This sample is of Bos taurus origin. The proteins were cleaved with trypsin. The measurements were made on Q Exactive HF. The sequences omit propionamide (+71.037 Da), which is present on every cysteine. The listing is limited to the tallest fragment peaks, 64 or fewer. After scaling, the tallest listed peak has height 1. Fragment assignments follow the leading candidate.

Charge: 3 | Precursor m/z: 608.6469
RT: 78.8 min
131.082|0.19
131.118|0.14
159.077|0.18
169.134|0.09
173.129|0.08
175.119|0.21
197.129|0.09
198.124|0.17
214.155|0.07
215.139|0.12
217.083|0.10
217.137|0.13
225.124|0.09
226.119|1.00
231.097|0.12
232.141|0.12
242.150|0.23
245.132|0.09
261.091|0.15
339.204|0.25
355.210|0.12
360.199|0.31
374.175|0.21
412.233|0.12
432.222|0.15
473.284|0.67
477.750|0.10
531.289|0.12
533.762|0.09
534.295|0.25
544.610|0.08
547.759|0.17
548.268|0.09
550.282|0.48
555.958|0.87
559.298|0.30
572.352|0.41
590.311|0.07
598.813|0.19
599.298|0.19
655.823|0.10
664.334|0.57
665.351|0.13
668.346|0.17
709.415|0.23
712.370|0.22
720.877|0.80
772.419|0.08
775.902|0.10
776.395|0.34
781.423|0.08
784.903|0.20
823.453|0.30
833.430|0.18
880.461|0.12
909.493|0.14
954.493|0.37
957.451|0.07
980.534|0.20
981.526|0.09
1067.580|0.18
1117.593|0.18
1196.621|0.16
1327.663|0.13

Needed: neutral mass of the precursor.
The m/z less the proton mass (1.00728), all multiplied by 3, is 1822.919 Da.

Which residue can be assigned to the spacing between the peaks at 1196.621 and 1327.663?
The step is 131.042; methionine (M) has residue mass 131.040 and matches it.

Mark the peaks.
- y1 +R, 175.119
- y3 +GQ, 360.199
- y4 +L, 473.284
- y5 +V, 572.352
- y6 +H, 709.415
- y6++, 355.210
- y7 +N, 823.453
- y7++, 412.233
- y8 +M, 954.493
- y8++, 477.750
- y9 +I, 1067.580
- y9++, 534.295
- y10 +E, 1196.621
- y10++, 598.813
- y11 +M, 1327.663
- y11++, 664.334
- y12++ +L, 720.877
- y13++ +Q, 784.903
- y14++ +P, 833.430
- y14+++, 555.958
- b2 +AS, 159.077
- y11-NH3++, 655.823
- y12-NH3++, 712.370
- y13-H2O++, 775.902
- y13-NH3++, 776.395
- a2, 131.082
- internal PQ-CO, 198.124
- internal QL-CO, 214.155
- internal LM-CO, 217.137
- internal PQ, 226.119
- internal QL, 242.150
- internal LM, 245.132
- internal ME, 261.091
- internal PQL, 339.204
- internal LME, 374.175

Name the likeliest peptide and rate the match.
ASPQLMEIMNHVLGQR [0.99]